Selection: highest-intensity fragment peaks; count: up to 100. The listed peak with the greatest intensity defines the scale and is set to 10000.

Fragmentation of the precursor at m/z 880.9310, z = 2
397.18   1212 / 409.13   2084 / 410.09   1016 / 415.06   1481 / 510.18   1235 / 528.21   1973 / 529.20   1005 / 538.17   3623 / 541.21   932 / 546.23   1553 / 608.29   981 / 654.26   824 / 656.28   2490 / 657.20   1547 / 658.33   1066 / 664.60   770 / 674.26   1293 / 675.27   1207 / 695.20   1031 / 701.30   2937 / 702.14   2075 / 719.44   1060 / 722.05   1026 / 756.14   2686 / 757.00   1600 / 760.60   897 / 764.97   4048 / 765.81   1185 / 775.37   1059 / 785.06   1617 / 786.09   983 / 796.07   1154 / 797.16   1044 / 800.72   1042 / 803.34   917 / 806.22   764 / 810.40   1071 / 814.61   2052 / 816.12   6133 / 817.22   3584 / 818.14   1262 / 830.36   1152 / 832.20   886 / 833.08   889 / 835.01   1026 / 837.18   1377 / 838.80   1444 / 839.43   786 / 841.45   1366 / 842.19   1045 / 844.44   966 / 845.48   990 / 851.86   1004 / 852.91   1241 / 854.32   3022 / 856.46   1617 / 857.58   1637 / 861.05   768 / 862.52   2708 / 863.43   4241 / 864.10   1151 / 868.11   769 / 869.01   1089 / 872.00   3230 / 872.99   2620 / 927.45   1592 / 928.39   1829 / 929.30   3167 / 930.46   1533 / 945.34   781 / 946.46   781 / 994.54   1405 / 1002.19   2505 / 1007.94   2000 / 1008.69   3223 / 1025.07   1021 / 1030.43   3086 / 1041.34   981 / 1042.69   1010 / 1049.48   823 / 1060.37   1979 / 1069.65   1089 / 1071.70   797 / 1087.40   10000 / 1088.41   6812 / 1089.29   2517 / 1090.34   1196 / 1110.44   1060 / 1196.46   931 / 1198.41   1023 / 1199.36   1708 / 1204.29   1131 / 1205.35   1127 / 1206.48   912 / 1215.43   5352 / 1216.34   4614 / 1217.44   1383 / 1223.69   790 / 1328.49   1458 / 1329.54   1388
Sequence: TMSLLQGTLDYESFR (99%)
Modifications: none | Theoretical neutral mass: 1759.8451 Da | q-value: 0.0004
Peak labels: [(1087.40, "y9"), (1088.41, "y9 M+1"), (816.12, "y6"), (1215.43, "y10"), (1216.34, "y10 M+1"), (764.97, "y13^2+"), (538.17, "y4"), (817.22, "y6 M+1"), (872.00, "parent-H2O^2+"), (929.30, "y7"), (1030.43, "y8"), (701.30, "y5"), (656.28, "b6-H2O"), (409.13, "y3"), (1060.37, "b10"), (528.21, "b5-H2O"), (928.39, "b9-NH3"), (927.45, "b9-H2O"), (546.23, "b5"), (930.46, "y7 M+1"), (415.06, "b4-H2O"), (1328.49, "y11"), (1329.54, "y11 M+1"), (674.26, "b6"), (830.36, "y14^2+"), (1198.41, "y10-NH3"), (608.29, "y10^2+"), (1223.69, "b11"), (945.34, "b9"), (664.60, "y11^2+")]

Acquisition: Enzyme: trypsin. How were the ions fragmented? By CID. Fragment tolerance: 0.5 m/z.